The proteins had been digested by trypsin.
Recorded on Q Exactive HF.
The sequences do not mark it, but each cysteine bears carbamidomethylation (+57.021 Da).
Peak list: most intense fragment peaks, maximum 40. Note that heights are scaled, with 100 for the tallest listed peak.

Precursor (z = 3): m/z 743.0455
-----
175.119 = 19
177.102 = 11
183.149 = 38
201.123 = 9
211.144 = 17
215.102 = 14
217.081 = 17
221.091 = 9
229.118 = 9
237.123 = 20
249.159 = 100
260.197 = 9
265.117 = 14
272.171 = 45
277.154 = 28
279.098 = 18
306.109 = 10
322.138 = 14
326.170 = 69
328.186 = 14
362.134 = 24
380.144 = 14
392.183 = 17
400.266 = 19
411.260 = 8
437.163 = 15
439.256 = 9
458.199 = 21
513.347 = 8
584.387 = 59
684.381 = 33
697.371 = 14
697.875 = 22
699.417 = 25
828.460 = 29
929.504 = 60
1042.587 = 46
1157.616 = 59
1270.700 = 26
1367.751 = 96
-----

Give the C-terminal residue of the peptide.
Arginine, written R.

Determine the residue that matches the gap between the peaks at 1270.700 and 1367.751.
The distance between the peaks is 97.051, which fits the residue mass of proline (P), 97.053.

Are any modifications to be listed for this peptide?
The answer is no.

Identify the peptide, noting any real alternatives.
1) LYDTYGFPLDLTEDALKPR | confident, 99%

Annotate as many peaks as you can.
y1 175.12
internal-PL-CO 183.15
internal-LD-CO 201.12
internal-PL 211.14
internal-DT 217.08
internal-YG 221.09
internal-LD 229.12
internal-TY-CO 237.12
a2 249.16
internal-TY 265.12
y2 272.17
b2 277.15
internal-YD 279.10
internal-TYG 322.14
internal-PLD 326.17
internal-YDT-H2O 362.13
internal-YDT 380.14
b3 392.18
y3 400.27
internal-DTYG 437.16
internal-PLDL 439.26
y4 513.35
y5 584.39
y12 2+ 684.38
y6 699.42
y7 828.46
y8 929.50
y9 1042.59
y10 1157.62
y11 1270.70
y12 1367.75